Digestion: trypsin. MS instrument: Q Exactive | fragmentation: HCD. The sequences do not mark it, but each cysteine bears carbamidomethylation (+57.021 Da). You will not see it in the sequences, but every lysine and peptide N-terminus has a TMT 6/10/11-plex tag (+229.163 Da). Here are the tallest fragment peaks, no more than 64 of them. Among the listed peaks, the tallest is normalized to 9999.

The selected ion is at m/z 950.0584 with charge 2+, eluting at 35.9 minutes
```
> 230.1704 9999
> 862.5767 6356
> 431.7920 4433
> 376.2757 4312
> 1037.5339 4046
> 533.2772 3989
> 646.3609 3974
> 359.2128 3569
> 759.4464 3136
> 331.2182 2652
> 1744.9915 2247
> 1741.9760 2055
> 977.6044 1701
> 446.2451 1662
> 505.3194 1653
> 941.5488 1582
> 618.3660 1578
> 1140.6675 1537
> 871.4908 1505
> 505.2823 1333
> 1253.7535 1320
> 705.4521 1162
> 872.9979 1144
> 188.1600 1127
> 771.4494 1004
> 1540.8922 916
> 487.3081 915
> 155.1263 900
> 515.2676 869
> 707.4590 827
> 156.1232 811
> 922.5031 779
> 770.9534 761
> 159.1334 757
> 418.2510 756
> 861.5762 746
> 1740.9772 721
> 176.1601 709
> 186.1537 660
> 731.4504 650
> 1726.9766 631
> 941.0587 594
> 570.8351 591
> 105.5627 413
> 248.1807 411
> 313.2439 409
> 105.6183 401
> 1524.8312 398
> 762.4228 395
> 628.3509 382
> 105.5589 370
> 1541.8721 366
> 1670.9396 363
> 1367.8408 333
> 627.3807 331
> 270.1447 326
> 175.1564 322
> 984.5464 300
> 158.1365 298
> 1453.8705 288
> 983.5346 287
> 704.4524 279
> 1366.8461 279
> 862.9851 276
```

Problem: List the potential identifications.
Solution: ESSLLYDKEK
Match confidence: near certain, 99%
Also possible: nothing close

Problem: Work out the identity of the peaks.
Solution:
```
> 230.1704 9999 [intact tag]
> 862.5767 6356 [y3]
> 431.7920 4433 [none]
> 376.2757 4312 [y1]
> 1037.5339 4046 [b7]
> 533.2772 3989 [b3]
> 646.3609 3974 [b4]
> 359.2128 3569 [b1]
> 759.4464 3136 [b5]
> 331.2182 2652 [a1]
> 1744.9915 2247 [none]
> 1741.9760 2055 [none]
> 977.6044 1701 [y4]
> 446.2451 1662 [b2]
> 505.3194 1653 [y2]
> 941.5488 1582 [precursor-NH3++]
> 618.3660 1578 [a4]
> 1140.6675 1537 [y5]
> 871.4908 1505 [none]
> 505.2823 1333 [a3]
> 1253.7535 1320 [y6]
> 705.4521 1162 [none]
> 872.9979 1144 [none]
> 188.1600 1127 [none]
> 771.4494 1004 [y9++ isotope]
> 1540.8922 916 [y9]
> 487.3081 915 [y2-H2O]
> 155.1263 900 [none]
> 515.2676 869 [b3-H2O]
> 707.4590 827 [none]
> 156.1232 811 [none]
> 922.5031 779 [b6]
> 770.9534 761 [y9++]
> 159.1334 757 [none]
> 418.2510 756 [a2]
> 861.5762 746 [none]
> 1740.9772 721 [none]
> 176.1601 709 [none]
> 186.1537 660 [none]
> 731.4504 650 [a5]
> 1726.9766 631 [none]
> 941.0587 594 [precursor-H2O++]
> 570.8351 591 [y5++]
> 105.5627 413 [none]
> 248.1807 411 [none]
> 313.2439 409 [none]
> 105.6183 401 [none]
> 1524.8312 398 [none]
> 762.4228 395 [b9++]
> 628.3509 382 [b4-H2O]
> 105.5589 370 [none]
> 1541.8721 366 [none]
> 1670.9396 363 [none]
> 1367.8408 333 [y7 isotope]
> 627.3807 331 [y6++]
> 270.1447 326 [none]
> 175.1564 322 [none]
> 984.5464 300 [none]
> 158.1365 298 [none]
> 1453.8705 288 [y8]
> 983.5346 287 [none]
> 704.4524 279 [none]
> 1366.8461 279 [y7]
> 862.9851 276 [none]
```

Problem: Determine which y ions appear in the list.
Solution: y1, y2, y3, y4, y5, y6, y7, y8 and y9.

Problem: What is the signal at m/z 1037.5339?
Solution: The ion b7 accounts for m/z 1037.5339: the first 7 residues (ESSLLYD), charge 1+.

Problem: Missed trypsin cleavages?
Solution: 1, located after K8.

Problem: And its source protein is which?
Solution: Endoplasmic reticulum aminopeptidase 1 (Erap1, Q9EQH2), residues 318 to 327; number of other genes with the same peptide: 1.